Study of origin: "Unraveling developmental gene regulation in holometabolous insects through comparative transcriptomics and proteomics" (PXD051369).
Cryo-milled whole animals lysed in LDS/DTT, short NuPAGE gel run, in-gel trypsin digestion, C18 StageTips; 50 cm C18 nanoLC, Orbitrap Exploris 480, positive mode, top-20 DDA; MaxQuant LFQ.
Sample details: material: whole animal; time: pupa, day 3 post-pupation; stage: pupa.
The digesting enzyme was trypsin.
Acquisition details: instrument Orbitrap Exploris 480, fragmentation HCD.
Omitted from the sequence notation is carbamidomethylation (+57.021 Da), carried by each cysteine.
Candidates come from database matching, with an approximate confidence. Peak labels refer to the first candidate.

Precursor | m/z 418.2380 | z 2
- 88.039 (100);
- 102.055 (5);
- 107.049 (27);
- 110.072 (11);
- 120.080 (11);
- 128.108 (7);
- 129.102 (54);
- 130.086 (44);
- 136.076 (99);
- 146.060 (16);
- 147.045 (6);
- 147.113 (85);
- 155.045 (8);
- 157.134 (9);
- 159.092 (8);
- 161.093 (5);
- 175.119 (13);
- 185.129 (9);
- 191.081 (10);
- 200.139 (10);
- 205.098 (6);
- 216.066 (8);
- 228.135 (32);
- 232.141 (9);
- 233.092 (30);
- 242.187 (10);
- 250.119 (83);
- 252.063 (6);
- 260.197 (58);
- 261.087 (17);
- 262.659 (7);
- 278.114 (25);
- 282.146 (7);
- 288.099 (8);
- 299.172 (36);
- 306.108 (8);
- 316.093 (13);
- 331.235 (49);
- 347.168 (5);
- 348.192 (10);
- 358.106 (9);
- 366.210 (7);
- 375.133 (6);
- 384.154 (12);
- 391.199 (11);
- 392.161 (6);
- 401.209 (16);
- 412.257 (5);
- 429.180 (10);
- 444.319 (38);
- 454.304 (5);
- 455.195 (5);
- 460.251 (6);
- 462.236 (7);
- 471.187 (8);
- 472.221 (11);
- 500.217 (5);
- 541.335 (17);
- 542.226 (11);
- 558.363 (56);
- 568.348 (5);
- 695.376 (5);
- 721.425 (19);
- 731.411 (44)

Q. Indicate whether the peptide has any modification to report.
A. Nope.

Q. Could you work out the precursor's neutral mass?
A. Evaluating 2 × (m/z − 1.00728) gives 834.461 Da.

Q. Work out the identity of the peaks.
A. 129.10 (y1-H2O); 130.09 (y1-NH3); 136.08 (Y immonium); 147.11 (y1); 157.13 (internal-LA-CO); 185.13 (internal-LA); 200.14 (internal-NL-CO); 228.14 (internal-NL); 242.19 (y2-H2O); 250.12 (a2); 260.20 (y2); 261.09 (b2-NH3); 278.11 (b2); 299.17 (internal-NLA); 331.24 (y3); 375.13 (b3-NH3); 391.20 (internal-YNL); 392.16 (b3); 412.26 (internal-NLAL); 444.32 (y4); 462.24 (internal-YNLA); 541.34 (y5-NH3); 558.36 (y5); 721.43 (y6)

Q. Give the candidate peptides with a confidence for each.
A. NYNLALK [0.99]

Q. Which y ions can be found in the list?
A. y1, y2, y3, y4, y5 and y6.

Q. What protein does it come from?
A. Low molecular mass lipoprotein PBMHPC-21 (P09337), residues 119 to 125; it is shared, with other genes numbering 7.